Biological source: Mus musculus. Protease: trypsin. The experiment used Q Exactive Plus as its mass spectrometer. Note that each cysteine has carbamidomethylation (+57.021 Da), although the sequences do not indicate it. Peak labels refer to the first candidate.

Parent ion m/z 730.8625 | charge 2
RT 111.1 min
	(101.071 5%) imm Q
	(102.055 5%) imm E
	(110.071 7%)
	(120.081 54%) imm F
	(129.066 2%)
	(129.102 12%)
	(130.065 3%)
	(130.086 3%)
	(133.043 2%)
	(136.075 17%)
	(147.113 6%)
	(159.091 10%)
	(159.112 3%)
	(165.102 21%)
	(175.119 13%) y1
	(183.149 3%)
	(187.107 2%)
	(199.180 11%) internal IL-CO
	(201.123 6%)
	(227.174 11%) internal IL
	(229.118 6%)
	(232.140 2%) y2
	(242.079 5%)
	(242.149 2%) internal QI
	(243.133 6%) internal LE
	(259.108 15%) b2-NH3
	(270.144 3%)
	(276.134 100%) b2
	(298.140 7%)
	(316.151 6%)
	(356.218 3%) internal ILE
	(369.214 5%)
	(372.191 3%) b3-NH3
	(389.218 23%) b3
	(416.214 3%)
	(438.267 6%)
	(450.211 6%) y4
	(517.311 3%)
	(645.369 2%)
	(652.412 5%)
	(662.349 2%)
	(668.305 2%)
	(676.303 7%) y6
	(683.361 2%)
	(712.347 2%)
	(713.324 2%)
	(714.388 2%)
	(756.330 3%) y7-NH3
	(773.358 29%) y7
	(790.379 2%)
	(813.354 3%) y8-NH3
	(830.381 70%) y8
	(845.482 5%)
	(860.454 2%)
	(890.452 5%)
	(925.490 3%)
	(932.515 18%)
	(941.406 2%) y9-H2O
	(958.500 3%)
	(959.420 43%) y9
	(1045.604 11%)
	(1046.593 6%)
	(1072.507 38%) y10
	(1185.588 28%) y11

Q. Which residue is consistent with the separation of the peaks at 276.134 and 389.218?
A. The residue mass of leucine or isoleucine (L/I) is 113.084, which matches the gap of 113.084.

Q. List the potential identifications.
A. FQILEGPPESMGR (prob. 0.99)